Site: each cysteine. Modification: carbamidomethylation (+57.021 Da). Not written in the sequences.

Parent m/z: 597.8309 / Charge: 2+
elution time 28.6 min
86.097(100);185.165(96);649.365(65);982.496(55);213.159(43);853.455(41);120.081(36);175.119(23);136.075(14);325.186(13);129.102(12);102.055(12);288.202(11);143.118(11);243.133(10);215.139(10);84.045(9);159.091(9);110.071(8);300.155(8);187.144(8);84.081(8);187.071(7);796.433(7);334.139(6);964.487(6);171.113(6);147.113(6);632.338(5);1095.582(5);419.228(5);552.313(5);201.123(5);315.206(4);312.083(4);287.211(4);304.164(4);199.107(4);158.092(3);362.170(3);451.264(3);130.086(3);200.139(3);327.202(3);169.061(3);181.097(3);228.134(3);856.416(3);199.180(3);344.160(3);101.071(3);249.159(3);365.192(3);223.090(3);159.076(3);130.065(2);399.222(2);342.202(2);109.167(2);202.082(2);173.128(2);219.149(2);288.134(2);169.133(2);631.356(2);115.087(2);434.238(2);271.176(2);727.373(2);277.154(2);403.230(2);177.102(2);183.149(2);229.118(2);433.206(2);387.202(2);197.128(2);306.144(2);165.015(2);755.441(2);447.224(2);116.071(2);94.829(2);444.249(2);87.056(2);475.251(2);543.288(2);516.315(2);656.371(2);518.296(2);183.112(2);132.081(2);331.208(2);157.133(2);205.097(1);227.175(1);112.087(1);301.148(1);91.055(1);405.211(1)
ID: VLEGFPTYLR
Certainty: very high, 99%
Next best: none
Chemical formula: C57H87N13O15
Protein match: NurA domain-containing protein (COPRO5265_0608, B5Y866)
Residues: 190-199
Organism: Coprothermobacter proteolyticus
Observed mass: 1193.647 Da
Order not fixed by the main ion series: none
Labelled peaks: 84.045 = immonium E-H2O; 86.097 = immonium L/I; 102.055 = immonium E; 112.087 = immonium R-NH3; 120.081 = immonium F; 136.075 = immonium Y; 158.092 = y1-NH3; 159.076 = internal-EG-CO; 169.061 = internal-EG-H2O; 171.113 = internal-PT-CO; 175.119 = y1; 177.102 = internal-GF-CO; 181.097 = internal-PT-H2O; 185.165 = a2; 187.071 = internal-EG; 199.107 = internal-PT; 205.097 = internal-GF; 213.159 = b2; 215.139 = internal-LE-CO; 243.133 = internal-LE; 249.159 = internal-YL-CO; 271.176 = y2-NH3; 277.154 = internal-YL; 288.202 = y2; 300.155 = internal-LEG; 325.186 = y5++; 334.139 = internal-EGF; 342.202 = b3; 344.160 = internal-PTY-H2O; 362.170 = internal-PTY; 399.222 = b4; 434.238 = y3-NH3; 447.224 = internal-LEGF; 451.264 = y3; 475.251 = internal-PTYL; 552.313 = y4; 631.356 = y5-H2O; 632.338 = y5-NH3; 649.365 = y5; 796.433 = y6; 853.455 = y7; 964.487 = y8-H2O; 982.496 = y8; 1095.582 = y9
Probably co-isolated: IVNLVLPDGVR, charge 2, m/z 597.86; its peaks: 327.202 = b3; 331.208 = y3; 543.288 = y5; 656.371 = y6; 755.441 = y7

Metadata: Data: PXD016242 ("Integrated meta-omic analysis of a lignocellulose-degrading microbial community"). The sample: organism: SEM1b microbial consortium (Ruminiclostridium thermocellum, Coprothermobacter proteolyticus, Methanothermobacter thermautotrophicus and others); material: cells from culture; medium: spruce cellulose medium; time: 18 h. The proteins underwent trypsin digestion. Fragmentation by HCD; spectra measured on Q Exactive.